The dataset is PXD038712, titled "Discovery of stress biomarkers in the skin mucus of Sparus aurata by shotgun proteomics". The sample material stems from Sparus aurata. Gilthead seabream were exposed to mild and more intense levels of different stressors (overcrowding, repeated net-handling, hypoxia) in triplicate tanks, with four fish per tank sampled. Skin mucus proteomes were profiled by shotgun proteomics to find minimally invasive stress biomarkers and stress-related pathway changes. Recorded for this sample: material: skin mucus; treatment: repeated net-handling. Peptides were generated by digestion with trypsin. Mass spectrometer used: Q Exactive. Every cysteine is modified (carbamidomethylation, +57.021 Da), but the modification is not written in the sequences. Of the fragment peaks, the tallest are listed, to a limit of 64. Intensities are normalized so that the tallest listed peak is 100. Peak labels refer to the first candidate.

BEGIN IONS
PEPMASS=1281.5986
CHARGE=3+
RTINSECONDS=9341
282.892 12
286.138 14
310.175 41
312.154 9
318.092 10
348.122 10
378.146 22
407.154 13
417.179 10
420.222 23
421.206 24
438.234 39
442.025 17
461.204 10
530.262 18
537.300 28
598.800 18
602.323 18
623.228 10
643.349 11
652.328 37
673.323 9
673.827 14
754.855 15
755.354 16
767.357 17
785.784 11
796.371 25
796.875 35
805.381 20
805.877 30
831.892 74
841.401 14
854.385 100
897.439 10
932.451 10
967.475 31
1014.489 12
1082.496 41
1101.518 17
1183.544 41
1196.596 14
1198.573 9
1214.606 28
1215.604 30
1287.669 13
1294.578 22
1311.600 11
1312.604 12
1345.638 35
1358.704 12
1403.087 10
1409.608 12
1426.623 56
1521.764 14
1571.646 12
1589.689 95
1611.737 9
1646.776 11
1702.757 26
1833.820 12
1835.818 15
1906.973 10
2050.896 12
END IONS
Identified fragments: 310.175 y2 +YK, 438.234 y3 +Q, 537.300 y4 +V, 652.328 y5 +D, 767.357 y6 +D, 854.385 y7 +S, 967.475 y8 +I, 1082.496 y9 +D, 1183.544 y10 +T, 1311.600 y11 +Q, 1426.623 y12 +D, 1589.689 y13 +Y, 1702.757 y14 +I, 1833.820 y15 +M, 417.179 b4, 530.262 b5 +L, 643.349 b6 +L, 1014.489 b9 +NEQ, 1101.518 b10 +S, 1214.606 b11 +L, 1345.638 b12 +M, 420.222 y3-H2O, 421.206 y3-NH3, 1294.578 y11-NH3, 1409.608 y12-NH3, 1196.596 b11-H2O, 286.138 int(IGD), 318.092 int(SDD), 348.122 int(SEM), 407.154 int(YDQ), 461.204 int(LSEM), 1215.604 b11 iso1, 1312.604 y11 iso1
Candidate: MIGDLLNEQSLMYTALSEMIYDQTDISDDVQYK
Est. probability: 99%
Modifications: none
Elemental formula: C166H260N38O60S3
Explained intensity: 64%
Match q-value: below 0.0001
Source protein: Amine oxidase (LOC115589981, A0A671U7Z9)
Residues: 243-275
Species: Sparus aurata
Residues the ladder does not order: M1-D4, N7-Q9, Y13-E18, Y32-K33